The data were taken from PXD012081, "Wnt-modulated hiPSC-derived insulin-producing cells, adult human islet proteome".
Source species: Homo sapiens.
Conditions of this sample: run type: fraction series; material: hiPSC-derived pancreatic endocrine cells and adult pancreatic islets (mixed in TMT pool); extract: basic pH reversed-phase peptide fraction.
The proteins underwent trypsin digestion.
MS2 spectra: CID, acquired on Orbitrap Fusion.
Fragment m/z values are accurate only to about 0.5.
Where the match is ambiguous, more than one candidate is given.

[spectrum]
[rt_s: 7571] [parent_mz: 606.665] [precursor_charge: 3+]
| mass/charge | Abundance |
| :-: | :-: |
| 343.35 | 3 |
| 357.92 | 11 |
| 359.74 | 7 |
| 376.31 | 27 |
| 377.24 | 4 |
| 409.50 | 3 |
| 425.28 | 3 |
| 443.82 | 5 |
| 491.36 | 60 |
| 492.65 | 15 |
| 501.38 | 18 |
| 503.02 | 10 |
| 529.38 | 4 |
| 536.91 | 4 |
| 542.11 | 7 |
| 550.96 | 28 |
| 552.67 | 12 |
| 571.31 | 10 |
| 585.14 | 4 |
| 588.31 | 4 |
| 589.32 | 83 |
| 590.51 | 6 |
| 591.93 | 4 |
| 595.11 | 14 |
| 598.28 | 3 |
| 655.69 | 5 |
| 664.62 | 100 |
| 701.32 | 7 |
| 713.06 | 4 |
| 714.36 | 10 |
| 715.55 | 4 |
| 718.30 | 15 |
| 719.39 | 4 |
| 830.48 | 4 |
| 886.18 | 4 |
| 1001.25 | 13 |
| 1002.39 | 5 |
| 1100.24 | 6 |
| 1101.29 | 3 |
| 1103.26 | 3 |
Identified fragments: 359.74 [y4++] | 376.31 [y1] | 377.24 [y1 isotope] | 443.82 [b5++] | 491.36 [y2] | 492.65 [b6-H2O++ or b6-NH3++] | 501.38 [b6++] | 529.38 [b2] | 550.96 [b7++] | 588.31 [y8++] | 664.62 [b9++] | 701.32 [y4-NH3] | 718.30 [y4] | 719.39 [y4 isotope] | 886.18 [b5] | 1001.25 [b6] | 1002.39 [b6 isotope]
Candidate: [TMT6plex]-IWNNEDVNLDK[TMT6plex]
Posterior probability: 0.99
Close rivals: n/a
Modified residues: a TMT 6/10/11-plex tag on the N-terminus and a TMT 6/10/11-plex tag on K11
Chemical formula: C75[13C]8H130N18[15N]2O25
Explained intensity: 59%
Bonds covered: 7 of 10
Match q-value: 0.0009
Neutral mass: 1816.973 Da
Stretches of unproven order: I1-W2, N4-E5, N8-L9